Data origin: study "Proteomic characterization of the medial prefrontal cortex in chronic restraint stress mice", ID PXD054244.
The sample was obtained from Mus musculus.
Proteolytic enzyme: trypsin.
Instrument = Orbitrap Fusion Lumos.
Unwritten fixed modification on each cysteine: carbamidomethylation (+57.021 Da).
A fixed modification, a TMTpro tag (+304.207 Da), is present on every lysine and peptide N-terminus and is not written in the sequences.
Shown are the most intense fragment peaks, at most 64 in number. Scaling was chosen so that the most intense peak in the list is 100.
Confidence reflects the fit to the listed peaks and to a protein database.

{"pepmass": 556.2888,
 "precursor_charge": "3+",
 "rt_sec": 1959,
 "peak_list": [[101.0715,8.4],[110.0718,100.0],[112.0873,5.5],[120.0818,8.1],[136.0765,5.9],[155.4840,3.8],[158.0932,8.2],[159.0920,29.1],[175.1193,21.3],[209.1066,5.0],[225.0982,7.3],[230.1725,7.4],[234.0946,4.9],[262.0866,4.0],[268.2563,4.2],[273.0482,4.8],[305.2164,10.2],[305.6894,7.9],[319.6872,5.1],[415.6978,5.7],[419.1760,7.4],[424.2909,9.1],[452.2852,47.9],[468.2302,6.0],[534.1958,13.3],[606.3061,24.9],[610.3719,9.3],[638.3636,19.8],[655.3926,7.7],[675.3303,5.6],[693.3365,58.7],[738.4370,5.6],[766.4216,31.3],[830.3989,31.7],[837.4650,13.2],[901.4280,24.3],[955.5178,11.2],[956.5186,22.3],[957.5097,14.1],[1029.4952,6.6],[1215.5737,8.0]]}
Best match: FWQAHSGICTR
How sure: 0.99
Modified residues: only the fixed ones
Theoretical neutral mass: 1665.8370 Da
Mass error: +4.5 ppm
Share of listed intensity explained: 84%
Bonds covered: 7 of 10
Protein's organism: Mus musculus
Observed mass: 1665.845 Da
Residues the ladder does not order: G7-T10
Peak annotations:
101.07,imm Q
110.07,imm H
112.09,imm R-NH3
120.08,imm F
158.09,y1-NH3
159.09,imm W
175.12,y1
225.10,internal-HS
262.09,internal-CT
305.22,tag ion
415.70,y7^2+
419.18,y3-NH3
424.29,a1
452.29,b1
606.31,y5
610.37,a2
638.36,b2
675.33,y6-H2O
693.34,y6
738.44,a3
766.42,b3
830.40,y7
837.47,b4
901.43,y8
956.52,b5-H2O
1029.50,y9
1215.57,y10